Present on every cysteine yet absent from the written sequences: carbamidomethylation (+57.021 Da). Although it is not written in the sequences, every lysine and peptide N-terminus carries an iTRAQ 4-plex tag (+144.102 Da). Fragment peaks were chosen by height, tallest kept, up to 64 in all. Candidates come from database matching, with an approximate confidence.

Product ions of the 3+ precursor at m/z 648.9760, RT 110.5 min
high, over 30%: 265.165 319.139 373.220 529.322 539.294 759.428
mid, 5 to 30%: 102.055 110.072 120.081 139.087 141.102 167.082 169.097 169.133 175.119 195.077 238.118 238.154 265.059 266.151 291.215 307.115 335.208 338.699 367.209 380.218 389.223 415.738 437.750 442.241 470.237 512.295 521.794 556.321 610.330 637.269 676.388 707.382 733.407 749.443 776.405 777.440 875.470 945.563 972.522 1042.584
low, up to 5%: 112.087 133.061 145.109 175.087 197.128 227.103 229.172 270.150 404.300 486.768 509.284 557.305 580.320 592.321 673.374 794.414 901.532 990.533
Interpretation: RIDFTPVS[Phospho]PAPS[Phospho]PTR - medium; or RIDFT[Phospho]PVSPAPS[Phospho]PTR - very low
Positional isomers that this scan does not fully resolve.
Taxon: Mus musculus; Precursor neutral mass: 1943.906 Da
Fragment annotation (top candidate): 112.087 [R-NH3 immonium], 120.081 [F immonium], 141.102 [internal-PA-CO], 145.109 [intact tag], 169.097 [internal-PA], 169.133 [internal-PV-CO], 175.119 [y1], 197.128 [internal-PV], 265.059 [internal-S[Phospho]P], 265.165 [b3^2], 266.151 [internal-PAP], 270.150 [y5-H3PO4^2], 319.139 [y5^2], 338.699 [b4^2], 373.220 [y3], 380.218 [b5-H2O^2], 389.223 [b5^2], 437.750 [b6^2], 442.241 [y4-H3PO4], 512.295 [b3-NH3], 521.794 [b8-H3PO4^2], 529.322 [b3], 539.294 [y5-H3PO4], 610.330 [y6-H3PO4], 637.269 [y5], 676.388 [b4], 707.382 [y7-H3PO4], 749.443 [a5], 759.428 [b5-H2O], 777.440 [b5], 1042.584 [b8-H3PO4]

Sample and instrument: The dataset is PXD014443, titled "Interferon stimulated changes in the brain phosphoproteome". Origin (species): Mus musculus. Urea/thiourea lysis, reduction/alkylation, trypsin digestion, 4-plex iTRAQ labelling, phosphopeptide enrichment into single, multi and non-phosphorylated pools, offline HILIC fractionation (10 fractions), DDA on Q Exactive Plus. Conditions of this sample: material: primary astrocytes; extract: singly phosphorylated peptides; fraction: 2. Digestion was done with trypsin.